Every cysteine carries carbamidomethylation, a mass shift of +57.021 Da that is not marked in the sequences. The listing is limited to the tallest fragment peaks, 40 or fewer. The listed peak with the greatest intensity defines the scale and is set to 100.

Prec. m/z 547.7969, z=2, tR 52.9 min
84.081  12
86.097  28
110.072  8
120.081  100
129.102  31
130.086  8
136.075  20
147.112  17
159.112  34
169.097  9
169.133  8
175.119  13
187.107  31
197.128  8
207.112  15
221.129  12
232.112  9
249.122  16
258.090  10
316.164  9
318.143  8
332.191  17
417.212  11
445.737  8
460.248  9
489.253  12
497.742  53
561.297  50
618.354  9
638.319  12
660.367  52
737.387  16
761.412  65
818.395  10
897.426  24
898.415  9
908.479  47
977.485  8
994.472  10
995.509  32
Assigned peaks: 84.081 -> immonium K-17; 120.081 -> immonium F; 129.102 -> y1-18; 130.086 -> y1-17; 147.112 -> y1; 159.112 -> a2; 169.097 -> b2-18; 187.107 -> b2; 221.129 -> int. FT-28; 249.122 -> int. FT; 316.164 -> b3-18; 332.191 -> y3; 417.212 -> b4-18; 445.737 -> y8-18(2+); 460.248 -> y4; 489.253 -> y9-18(2+); 561.297 -> y5; 660.367 -> y6; 761.412 -> y7; 908.479 -> y8; 995.509 -> y9
Proposed peptides:
1. VSFTVTQGQK (confidence 99%)
Theoretical neutral mass: 1093.5768 Da | Backbone bonds with an ion: 8 of 9 | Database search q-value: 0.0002 | Neutral mass: 1093.579 Da | Residues the ladder does not order: G8-Q9

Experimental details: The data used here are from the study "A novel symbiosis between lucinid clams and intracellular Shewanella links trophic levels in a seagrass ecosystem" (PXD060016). The sample: organism: Loripes orbiculatus with symbionts (Candidatus Thiodiazotropha taylori, Shewanella sp.); material: gill tissue; setting: intertidal seagrass sediment. The peptides come from proteins digested with trypsin. Fragment spectra were generated by HCD and measured on Q Exactive HF.